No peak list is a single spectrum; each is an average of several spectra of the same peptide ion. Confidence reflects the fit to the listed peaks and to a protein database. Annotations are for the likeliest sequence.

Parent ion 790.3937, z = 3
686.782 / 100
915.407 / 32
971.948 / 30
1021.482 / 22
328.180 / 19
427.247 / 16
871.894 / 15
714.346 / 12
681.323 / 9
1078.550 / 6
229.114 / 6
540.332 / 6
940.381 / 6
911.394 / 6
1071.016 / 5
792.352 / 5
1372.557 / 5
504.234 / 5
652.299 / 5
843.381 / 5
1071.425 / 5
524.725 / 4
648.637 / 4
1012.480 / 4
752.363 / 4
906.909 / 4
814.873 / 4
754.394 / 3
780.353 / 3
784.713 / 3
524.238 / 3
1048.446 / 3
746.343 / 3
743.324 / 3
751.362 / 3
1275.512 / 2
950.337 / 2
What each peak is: 524.238 y4, 751.362 y6, 911.394 y7, 1048.446 y8, 524.725 y8^2, 746.343 y13^2, 814.873 y14^2, 843.381 y15^2, 871.894 y16^2, 915.407 y17^2, 971.948 y18^2, 1021.482 y19^2, 681.323 y19^3, 1071.016 y20^2, 714.346 y20^3, 229.114 b2, 328.180 b3, 427.247 b4, 540.332 b5, 1012.480 y19-H2O^2, 784.713 parent-NH3^3
Peptide: DLVVLSGGHTLGTAHC[Carbamidomethyl]NLFSDR - 99%
Modified residues: carbamidomethylation on C16 | Molecular formula: C101H161N31O33S | Residues the ladder does not order: D1-L2, T10-A14, N17-L18, F19-R22

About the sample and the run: Organism(s): Zea mays. Ion dissociation was performed by CID.